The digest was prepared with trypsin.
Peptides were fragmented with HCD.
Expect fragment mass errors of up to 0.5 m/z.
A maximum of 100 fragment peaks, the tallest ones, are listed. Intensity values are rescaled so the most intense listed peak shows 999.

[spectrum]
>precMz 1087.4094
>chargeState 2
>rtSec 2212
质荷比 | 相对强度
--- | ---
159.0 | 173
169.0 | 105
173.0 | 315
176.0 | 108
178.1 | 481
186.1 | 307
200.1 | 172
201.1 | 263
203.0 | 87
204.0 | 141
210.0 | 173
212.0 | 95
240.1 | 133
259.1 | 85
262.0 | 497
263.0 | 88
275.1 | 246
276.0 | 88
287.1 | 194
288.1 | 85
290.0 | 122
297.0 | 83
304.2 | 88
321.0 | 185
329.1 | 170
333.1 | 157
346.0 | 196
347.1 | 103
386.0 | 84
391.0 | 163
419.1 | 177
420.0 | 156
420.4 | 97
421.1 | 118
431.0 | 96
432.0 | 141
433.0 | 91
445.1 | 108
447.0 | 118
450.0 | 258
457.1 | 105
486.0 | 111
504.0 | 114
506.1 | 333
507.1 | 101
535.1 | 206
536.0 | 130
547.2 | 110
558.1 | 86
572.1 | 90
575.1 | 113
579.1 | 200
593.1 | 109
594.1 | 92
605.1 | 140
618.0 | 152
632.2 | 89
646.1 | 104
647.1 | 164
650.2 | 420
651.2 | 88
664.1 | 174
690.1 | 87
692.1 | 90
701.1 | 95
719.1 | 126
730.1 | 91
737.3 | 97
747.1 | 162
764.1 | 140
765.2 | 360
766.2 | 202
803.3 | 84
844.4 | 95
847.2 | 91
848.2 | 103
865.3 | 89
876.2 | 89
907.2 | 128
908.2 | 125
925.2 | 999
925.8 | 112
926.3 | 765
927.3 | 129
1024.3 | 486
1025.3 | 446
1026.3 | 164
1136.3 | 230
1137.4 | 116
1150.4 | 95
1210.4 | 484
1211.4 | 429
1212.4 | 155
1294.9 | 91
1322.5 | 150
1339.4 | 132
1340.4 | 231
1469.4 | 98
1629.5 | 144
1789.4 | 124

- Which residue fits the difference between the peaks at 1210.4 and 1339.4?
  Observed 129.0, residue mass 129.0, matched to glutamate (E).

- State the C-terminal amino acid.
  Residue: aspartate (D).

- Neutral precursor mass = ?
  It comes to 2172.804 Da, via (m/z − 1.00728) × 2.

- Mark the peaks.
  262.0 = y2 +KD; 333.1 = y3 +A; 535.1 = y5 +DS; 650.2 = y6 +D; 765.2 = y7 +D; 925.2 = y8 +C(cam); 1024.3 = y9 +V; 1210.4 = y10 +W; 1339.4 = y11 +E; 201.1 = b2 +VT; 386.0 = b4 +GQ; 1150.4 = b9; 632.2 = y6-H2O; 907.2 = y8-H2O; 240.1 = b3-H2O; 173.0 = a2; 159.0 = W immonium; 651.2 = y6 isotope; 766.2 = y7 isotope; 1211.4 = y10 isotope

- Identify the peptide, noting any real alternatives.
  VTGQC(cam)C(cam)EEWVC(cam)DDDSAKD
Probability correct: 99%

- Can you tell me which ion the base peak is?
  Peak m/z 925.2 -> y8: the last 8 residues (CDDDSAKD), charge 1+.

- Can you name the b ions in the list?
  b2, b4 and b9.